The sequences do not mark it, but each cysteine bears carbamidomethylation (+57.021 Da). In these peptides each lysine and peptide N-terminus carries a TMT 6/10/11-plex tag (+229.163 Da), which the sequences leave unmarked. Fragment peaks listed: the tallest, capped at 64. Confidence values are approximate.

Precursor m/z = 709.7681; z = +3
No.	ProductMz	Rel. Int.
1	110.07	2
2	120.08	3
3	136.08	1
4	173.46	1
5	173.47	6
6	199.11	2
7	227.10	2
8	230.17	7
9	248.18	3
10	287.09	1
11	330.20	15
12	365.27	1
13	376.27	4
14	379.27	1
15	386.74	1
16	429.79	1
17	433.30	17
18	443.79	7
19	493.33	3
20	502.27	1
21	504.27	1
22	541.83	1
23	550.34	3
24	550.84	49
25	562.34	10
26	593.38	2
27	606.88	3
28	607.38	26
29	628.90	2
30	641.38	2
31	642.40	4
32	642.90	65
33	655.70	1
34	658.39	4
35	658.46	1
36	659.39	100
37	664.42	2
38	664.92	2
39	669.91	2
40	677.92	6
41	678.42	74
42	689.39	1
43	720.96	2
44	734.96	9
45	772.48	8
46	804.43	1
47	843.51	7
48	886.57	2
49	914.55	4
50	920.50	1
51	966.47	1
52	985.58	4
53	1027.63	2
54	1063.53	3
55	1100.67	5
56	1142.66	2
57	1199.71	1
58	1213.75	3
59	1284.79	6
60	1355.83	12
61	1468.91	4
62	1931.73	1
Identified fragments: 376.27 (y(1) +K), 433.30 (y(2) +G), 562.34 (y(3) +E), 659.39 (y(4) +P), 330.20 (y(4) 2+), 772.48 (y(5) +I), 386.74 (y(5) 2+), 843.51 (y(6) +A), 914.55 (y(7) +A), 1027.63 (y(8) +L), 1142.66 (y(9) +D), 658.46 (b(2) +AK), 379.27 (b(3) 2+ +V), 886.57 (b(4) +E), 443.79 (b(4) 2+), 493.33 (b(5) 2+ +V), 1100.67 (b(6) +D), 550.84 (b(6) 2+), 1213.75 (b(7) +L), 607.38 (b(7) 2+), 1284.79 (b(8) +A), 642.90 (b(8) 2+), 1355.83 (b(9) +A), 678.42 (b(9) 2+), 1468.91 (b(10) +I), 734.96 (b(10) 2+), 641.38 (y(4)-H2O), 541.83 (b(6)-H2O 2+), 199.11 (internal PE-CO), 227.10 (internal PE), 230.17 (cleaved tag)
What it could be:
1) AKVEVDLAAIPEGK: 0.99
Mods: only the fixed ones
Molecular formula: C88[13C]12H170N19[15N]3O27
Error: -4.4 ppm
Explained intensity: 87%
Bonds covered: 12 of 13
Taxon: Chaetomium thermophilum
Measured neutral mass: 2126.282 Da
Order not fixed by the main ion series: A1-K2

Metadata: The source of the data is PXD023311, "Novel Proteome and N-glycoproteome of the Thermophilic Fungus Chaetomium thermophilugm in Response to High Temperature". Organism(s): Thermochaetoides thermophila. Sample conditions: strain: CGMCC 3.17990; material: mycelium; medium: CCM medium; time: 3 days growth; temperature: 30, 50 and 55 °C mixed in one TMT set; fraction: 3. The peptides result from digestion with trypsin. Run on Q Exactive Plus, fragmented with HCD.